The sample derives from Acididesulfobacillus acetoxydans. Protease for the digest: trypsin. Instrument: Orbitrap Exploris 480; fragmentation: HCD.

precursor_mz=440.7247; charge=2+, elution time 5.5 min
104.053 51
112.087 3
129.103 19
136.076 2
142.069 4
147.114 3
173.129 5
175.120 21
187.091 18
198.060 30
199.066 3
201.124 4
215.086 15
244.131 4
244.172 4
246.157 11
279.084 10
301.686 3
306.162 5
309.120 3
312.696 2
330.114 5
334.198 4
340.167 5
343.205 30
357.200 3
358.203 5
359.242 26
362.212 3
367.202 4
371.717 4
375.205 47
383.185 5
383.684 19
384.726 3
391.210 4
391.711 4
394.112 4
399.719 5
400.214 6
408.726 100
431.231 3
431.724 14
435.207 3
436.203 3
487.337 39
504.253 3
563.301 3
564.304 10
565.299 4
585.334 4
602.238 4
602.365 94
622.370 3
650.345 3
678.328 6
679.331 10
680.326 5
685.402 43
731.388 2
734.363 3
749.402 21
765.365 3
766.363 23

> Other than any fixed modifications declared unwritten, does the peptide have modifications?
Yes, oxidation on M2.

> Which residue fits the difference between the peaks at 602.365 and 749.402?
Delta = 147.037; match: methionine (M) with oxidation (residue mass 147.035).

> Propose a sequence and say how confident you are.
#1 MM[Oxidation]DKIAR (99%)

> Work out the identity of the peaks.
104.053 = imm(M); 112.087 = imm(R-NH3); 175.120 = y1; 215.086 = b2-CH4SO; 244.131 = internal DK; 244.172 = y4++; 246.157 = y2; 279.084 = b2; 301.686 = y5++; 330.114 = b3-CH4SO; 343.205 = y6-CH4SO++; 359.242 = y3; 375.205 = y6++; 394.112 = b3; 408.726 = parent-CH4SO++; 431.724 = parent-H2O++; 487.337 = y4; 504.253 = internal M[Oxidation]DKI; 585.334 = y5-NH3; 602.365 = y5; 685.402 = y6-CH4SO; 731.388 = y6-H2O; 749.402 = y6
Looks chimeric with: LSDKEMR (2+, m/z 439.73): 201.124 = b2; 306.162 = y2; 435.207 = y3; 563.301 = y4; 678.328 = y5; 765.365 = y6